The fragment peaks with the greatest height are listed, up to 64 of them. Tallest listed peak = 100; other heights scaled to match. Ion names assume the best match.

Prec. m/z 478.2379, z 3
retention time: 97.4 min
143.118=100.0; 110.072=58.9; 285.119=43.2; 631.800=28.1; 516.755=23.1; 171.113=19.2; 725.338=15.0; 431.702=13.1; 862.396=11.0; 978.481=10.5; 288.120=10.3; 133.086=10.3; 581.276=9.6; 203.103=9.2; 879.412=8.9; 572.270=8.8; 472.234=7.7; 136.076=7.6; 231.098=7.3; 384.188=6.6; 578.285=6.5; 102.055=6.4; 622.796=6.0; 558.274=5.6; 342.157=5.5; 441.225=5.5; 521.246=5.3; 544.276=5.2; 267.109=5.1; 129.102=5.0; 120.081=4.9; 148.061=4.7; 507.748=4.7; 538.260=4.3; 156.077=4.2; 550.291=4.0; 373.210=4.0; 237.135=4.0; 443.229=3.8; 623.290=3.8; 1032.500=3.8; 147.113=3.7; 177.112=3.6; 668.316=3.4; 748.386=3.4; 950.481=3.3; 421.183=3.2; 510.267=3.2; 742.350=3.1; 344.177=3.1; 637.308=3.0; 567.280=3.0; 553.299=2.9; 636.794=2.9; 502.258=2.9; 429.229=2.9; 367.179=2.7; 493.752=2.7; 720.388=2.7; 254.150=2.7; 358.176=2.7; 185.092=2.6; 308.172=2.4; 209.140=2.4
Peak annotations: 148.061 is y1+, 285.119 is y2+, 384.188 is y3+, 521.246 is y4+, 668.316 is y5+, 725.338 is y6+, 862.396 is y7+, 431.702 is y7++, 1032.500 is y9+, 516.755 is y9++, 581.276 is y10++, 631.800 is y11++, 171.113 is b2+, 267.109 is y2-H2O+, 507.748 is y9-H2O++, 572.270 is y10-H2O++, 622.796 is y11-H2O++, 254.150 is b3-H2O+, 553.299 is b6-H2O+, 143.118 is a2+, 472.234 is parent-H2O+++, 203.103 is int TE-CO, 209.140 is int HV-CO, 231.098 is int TE, 237.135 is int HV, 288.120 is int TEG, 308.172 is int GLH, 342.157 is int HGF, 441.225 is int GFHV, 102.055 is E immonium, 110.072 is H immonium, 120.081 is F immonium
Best hit: GLTEGLHGFHVHE
Match probability: 99%
Theoretical neutral mass: 1431.6895 Da
Precursor error: +1.6 ppm
Share of listed intensity explained: 76%
Bonds covered: 10 of 12
Protein match: Superoxide dismutase [Cu-Zn] (SOD1, P00441)
Protein's organism: Homo sapiens
Neutral mass: 1431.692 Da

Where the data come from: In terms of species, the sample is from Homo sapiens. Sample details: method: Q Exactive, LC-MS/MS. Peptide fragmentation: HCD.